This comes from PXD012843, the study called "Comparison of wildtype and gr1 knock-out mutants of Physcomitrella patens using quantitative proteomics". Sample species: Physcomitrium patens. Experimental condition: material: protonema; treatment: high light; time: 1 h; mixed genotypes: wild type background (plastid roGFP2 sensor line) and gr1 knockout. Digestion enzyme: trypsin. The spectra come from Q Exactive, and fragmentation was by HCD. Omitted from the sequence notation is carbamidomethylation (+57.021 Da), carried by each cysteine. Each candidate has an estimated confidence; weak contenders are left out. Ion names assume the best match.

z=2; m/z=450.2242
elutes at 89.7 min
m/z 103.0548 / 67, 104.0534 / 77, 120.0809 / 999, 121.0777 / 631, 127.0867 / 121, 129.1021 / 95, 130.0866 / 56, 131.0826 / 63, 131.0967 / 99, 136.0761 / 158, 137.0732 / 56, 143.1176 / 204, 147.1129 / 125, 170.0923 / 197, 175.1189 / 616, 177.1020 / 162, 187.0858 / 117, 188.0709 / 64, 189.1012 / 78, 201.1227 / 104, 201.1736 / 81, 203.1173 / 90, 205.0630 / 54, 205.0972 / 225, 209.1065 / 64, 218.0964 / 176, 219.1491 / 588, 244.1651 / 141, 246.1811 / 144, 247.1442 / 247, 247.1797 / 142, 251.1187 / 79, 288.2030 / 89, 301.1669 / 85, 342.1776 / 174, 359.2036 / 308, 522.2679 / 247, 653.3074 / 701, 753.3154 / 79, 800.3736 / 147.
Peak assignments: imm(M) (104.0534) | imm(F) (120.0809) | imm(Y) (136.0761) | y1 (175.1189) | a2 (219.1491) | b2 (247.1442) | y3-NH3 (342.1776) | y3 (359.2036) | y4 (522.2679) | y5 (653.3074) | y6 (800.3736)
First choice: VFMYPSR, very high, 98%
Modifications: none
Molecular formula: C42H62N10O10S
Theoretical neutral mass: 898.4371 Da
Bond coverage: 5 of 6
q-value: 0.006